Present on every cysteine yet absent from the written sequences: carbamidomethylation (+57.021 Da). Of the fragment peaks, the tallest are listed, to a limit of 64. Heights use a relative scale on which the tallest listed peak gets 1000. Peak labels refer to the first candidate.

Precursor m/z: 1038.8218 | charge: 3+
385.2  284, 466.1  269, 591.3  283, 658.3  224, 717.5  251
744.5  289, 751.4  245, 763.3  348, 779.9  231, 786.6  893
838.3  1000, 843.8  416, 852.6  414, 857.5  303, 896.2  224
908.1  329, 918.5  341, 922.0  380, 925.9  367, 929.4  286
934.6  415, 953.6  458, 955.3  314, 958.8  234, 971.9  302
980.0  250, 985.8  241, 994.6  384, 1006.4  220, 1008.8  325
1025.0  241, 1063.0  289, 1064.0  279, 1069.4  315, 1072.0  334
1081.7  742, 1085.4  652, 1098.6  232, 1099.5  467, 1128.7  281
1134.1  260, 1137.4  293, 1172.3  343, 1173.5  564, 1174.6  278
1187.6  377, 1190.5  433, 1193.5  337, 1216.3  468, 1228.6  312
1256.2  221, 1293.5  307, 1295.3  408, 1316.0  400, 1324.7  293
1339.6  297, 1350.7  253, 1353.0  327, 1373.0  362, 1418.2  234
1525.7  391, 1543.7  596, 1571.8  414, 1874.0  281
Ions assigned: none made
Potential peptides: not identified

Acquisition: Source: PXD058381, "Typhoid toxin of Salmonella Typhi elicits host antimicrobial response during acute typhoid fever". The sample material stems from Homo sapiens. The sample: material: blood plasma, immunodepleted of 14 abundant proteins. The protein sample was treated with trypsin for digestion. These are CID spectra acquired on LTQ Orbitrap Elite. Fragment tolerance: 0.5 m/z.